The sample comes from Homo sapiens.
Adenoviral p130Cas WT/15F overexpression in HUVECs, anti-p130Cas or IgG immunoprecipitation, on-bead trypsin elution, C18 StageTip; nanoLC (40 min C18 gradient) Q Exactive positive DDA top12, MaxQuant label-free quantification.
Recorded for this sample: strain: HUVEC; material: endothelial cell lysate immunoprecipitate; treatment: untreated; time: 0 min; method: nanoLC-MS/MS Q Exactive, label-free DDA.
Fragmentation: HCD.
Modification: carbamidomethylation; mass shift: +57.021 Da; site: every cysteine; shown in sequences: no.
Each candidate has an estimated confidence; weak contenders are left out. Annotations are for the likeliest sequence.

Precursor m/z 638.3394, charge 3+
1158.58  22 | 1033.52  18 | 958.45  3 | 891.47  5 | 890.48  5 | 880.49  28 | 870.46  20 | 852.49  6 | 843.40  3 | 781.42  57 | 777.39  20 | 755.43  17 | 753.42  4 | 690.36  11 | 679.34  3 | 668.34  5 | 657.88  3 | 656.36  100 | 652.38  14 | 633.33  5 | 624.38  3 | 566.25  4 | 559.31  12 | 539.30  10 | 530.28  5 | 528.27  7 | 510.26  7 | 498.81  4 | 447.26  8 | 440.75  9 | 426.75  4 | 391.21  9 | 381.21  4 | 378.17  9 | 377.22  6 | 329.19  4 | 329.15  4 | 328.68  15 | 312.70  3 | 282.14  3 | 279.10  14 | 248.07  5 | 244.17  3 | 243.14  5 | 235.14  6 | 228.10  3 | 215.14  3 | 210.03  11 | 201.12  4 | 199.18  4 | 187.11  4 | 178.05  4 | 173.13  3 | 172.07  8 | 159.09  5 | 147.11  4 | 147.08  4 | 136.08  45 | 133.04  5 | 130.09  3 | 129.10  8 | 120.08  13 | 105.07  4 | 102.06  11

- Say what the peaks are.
  656.36,y6
781.42,b7
136.08,immonium Y
880.49,b8
1158.58,b10
870.46,y8
1033.52,y9
755.43,y7
328.68,y6++
652.38,b6
279.10,YD internal
559.31,y5
102.06,immonium E
539.30,b5
378.17,VYD internal
440.75,b8++
391.21,b7++
129.10,y1-H2O
510.26,PPSVE internal
852.49,a8
243.14,LE internal
147.11,y1
187.11,SV internal
753.42,a7
381.21,VPPS internal
282.14,PPS internal
624.38,a6
130.09,y1-NH3
215.14,LE-CO internal

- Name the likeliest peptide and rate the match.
  #1 GRDPLLEVYDVPPSVEK (almost certain)